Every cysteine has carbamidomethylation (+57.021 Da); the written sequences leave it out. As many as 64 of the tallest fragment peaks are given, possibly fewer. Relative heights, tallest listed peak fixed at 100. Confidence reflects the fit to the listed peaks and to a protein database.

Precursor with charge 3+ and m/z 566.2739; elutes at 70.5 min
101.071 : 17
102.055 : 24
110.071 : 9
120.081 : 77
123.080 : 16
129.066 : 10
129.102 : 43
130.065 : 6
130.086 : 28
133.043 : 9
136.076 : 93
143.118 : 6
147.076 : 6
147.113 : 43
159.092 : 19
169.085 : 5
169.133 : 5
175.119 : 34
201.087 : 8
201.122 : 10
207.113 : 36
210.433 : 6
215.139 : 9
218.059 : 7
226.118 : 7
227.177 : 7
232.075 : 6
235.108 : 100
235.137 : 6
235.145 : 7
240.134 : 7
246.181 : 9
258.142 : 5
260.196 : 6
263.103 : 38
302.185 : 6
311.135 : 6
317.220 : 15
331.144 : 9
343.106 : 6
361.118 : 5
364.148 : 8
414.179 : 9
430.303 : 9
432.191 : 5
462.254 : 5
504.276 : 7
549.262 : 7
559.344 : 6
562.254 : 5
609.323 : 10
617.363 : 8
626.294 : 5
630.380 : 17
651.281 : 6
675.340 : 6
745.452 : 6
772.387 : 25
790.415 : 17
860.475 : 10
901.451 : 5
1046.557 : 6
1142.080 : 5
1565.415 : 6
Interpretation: CGITFAEQCAELGIK
Probability: 0.99
Competing matches: nothing close
Modified residues: only the fixed ones | Molecular formula: C72H117N19O24S2 | Theoretical neutral mass: 1695.7960 Da | Precursor mass error: +2.3 ppm | Explained intensity: 37% | Source protein: Nodulation protein E (PTTT1_LOCUS35120, A0A8J9SRF5) | Observed mass: 1695.800 Da | Order taken from the database: C1-G2, F5-Q8
Fragment annotation:
ion	m/z
imm Q	101.071
imm E	102.055
imm F	120.081
y(1)-H2O+	129.102
y(1)-NH3+	130.086
a(1)+	133.043
y(1)+	147.113
b(2)+	218.059
y(2)+	260.196
y(3)+	317.220
b(3)+	331.144
int CAE-H2O	343.106
int CAE	361.118
b(4)-H2O+	414.179
y(4)+	430.303
b(4)+	432.191
y(5)+	559.344
y(6)+	630.380
y(7)+	790.415
y(8)-NH3+	901.451

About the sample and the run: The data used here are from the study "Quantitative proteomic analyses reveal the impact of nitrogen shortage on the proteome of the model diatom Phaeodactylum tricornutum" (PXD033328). The sample was sourced from Phaeodactylum tricornutum. Sample conditions: strain: Pt1 CCMP2561; material: cells; time: 7 days. Digestion of the proteins employed trypsin. Fragment spectra were generated by HCD and measured on Q Exactive HF.